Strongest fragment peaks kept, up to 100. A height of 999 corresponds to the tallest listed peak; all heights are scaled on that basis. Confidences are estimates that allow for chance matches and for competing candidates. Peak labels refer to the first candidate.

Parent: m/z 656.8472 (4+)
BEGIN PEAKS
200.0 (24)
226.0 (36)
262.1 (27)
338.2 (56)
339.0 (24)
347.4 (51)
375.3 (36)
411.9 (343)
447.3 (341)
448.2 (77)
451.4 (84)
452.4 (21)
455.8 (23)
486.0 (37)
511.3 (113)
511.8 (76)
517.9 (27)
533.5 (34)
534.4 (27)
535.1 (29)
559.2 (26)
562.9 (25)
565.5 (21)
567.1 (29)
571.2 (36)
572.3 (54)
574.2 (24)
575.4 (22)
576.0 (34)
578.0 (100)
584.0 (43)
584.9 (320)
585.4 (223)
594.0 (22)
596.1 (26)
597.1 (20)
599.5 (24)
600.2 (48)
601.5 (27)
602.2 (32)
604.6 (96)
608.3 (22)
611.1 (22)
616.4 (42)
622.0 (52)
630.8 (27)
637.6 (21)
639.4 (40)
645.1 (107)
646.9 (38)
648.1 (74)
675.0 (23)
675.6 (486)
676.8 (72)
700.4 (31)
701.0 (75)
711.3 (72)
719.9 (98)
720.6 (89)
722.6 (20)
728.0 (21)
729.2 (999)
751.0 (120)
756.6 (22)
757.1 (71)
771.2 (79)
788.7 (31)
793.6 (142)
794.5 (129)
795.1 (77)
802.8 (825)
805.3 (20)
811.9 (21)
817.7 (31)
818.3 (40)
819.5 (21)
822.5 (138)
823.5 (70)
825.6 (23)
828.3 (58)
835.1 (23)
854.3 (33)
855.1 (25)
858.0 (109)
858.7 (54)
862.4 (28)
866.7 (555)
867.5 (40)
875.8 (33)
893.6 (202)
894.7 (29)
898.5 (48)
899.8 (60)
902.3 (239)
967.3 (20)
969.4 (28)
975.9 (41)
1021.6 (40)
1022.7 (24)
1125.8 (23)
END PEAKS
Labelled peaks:
375.3	y3
411.9	b5^2+
447.3	b6^2+
533.5	b2
584.9	b8^2+
604.6	b3
675.6	b4
719.9	y14-H2O^2+
729.2	y14^2+
793.6	y15-H2O^2+
802.8	y15^2+
822.5	b5
823.5	b5 isotope
866.7	y16^2+
893.6	b6
894.7	b6 isotope
902.3	y17^2+
Peptide: (tmtpro)-EVAAFAQFGSD(-h2o)LDAATQQLLSR
Assignment confidence: unlikely, 30%
Alternatives: (tmtpro)-EVAAFAQFGS(-h2o)DLDAATQQLLSR, unlikely, 30%; (tmtpro)-EVAAFAQFGSDLD(-h2o)AATQQLLSR, unlikely, 15%; (tmtpro)-EVAAFAQFGSDLDAAT(-h2o)QQLLSR, unlikely, 15%
Protein: ATP synthase F(1) complex subunit alpha, mitochondrial (Atp5f1a, Q03265) | Protein positions: 442-463 | Neutral mass: 2623.360 Da

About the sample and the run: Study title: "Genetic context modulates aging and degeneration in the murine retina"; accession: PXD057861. The sample is from Mus musculus. Sample details: material: retina; mixed conditions: nine mouse strains at 4, 12 and 18 months, both sexes, plus pooled carrier channel. The enzyme used for digestion was trypsin. Instrument: Orbitrap Eclipse, CID. Fragment masses are of low resolution, good to about 0.5 m/z.